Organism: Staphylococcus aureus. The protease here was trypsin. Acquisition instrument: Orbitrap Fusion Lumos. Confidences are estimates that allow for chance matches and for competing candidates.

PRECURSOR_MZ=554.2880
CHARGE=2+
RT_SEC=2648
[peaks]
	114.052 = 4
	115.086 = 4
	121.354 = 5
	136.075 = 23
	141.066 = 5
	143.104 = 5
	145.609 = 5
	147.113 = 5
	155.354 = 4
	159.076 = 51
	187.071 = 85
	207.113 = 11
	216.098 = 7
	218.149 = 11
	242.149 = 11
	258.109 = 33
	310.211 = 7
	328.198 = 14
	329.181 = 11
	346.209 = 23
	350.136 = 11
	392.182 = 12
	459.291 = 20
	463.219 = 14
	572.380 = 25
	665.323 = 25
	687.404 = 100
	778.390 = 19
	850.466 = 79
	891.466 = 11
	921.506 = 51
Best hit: DAAYDIIQAK (near certain)
Modifications: none
Calculated mass: 1106.5608 Da
Cleavages seen: 8 of 9
From protein: L-lactate dehydrogenase 1 (ldh1, P65255)
Residues: 220-229
Measured neutral mass: 1106.561 Da
Annotated peaks: 687.404: y6, 187.071: b2, 850.466: y7, 159.076: a2, 921.506: y8, 258.109: b3, 572.380: y5, 136.075: immonium Y, 346.209: y3, 459.291: y4, 463.219: AYDI internal, 328.198: y3-H2O, 392.182: YDI internal, 350.136: AYD internal, 242.149: IQ internal, 218.149: y2, 329.181: y3-NH3, 147.113: y1